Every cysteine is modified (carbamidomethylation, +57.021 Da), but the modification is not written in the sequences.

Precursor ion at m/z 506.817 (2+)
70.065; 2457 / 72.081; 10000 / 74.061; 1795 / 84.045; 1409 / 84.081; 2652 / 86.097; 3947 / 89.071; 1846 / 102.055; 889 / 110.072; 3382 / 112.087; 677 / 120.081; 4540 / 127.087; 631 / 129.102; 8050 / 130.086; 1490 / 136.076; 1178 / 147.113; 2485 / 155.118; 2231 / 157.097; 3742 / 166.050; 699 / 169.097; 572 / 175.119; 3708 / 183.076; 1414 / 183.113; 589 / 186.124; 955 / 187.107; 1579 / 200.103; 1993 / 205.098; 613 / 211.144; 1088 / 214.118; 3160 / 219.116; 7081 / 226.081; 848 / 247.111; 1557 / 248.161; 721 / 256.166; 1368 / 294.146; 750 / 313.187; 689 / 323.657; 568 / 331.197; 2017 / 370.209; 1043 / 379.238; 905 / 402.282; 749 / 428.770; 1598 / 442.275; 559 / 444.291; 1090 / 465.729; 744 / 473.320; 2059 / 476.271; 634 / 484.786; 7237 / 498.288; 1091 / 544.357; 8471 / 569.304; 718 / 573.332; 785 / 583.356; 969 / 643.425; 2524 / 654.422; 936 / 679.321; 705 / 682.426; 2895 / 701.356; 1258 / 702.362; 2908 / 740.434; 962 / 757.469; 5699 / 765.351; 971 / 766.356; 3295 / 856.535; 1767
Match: GVVNVAAVKR
Certainty: 99%
Modifications: none
Chemical formula: C44H81N15O12
Calculated monoisotopic mass: 1011.6189 Da
From protein: Vacuolar protein sorting/targeting protein 10 (SMACR_04327, A0A8S9A505)
Location: 246-255
Organism: Sordaria macrospora
Measured neutral mass: 1011.619 Da
Stretches of unproven order: G1-V2, V8-K9
Annotated peaks: y1 at 175.119 | y3 at 402.282 | y4 at 473.320 | y5 at 544.357 | y6 at 643.425 | y7 at 757.469 | y7++ at 379.238 | y8 at 856.535 | y8++ at 428.770 | b2 at 157.097 | b3 at 256.166 | b4 at 370.209 | y7-NH3 at 740.434 | a2 at 129.102 | int. VVN at 313.187 | imm(V) at 72.081 | imm(K-NH3) at 84.081 | imm(R-NH3) at 112.087

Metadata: The specimen is from Sordaria macrospora. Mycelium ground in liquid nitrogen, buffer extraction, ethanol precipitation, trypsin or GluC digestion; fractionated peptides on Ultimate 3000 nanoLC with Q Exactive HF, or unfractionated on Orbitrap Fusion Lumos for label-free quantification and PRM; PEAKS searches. Cleaved with trypsin.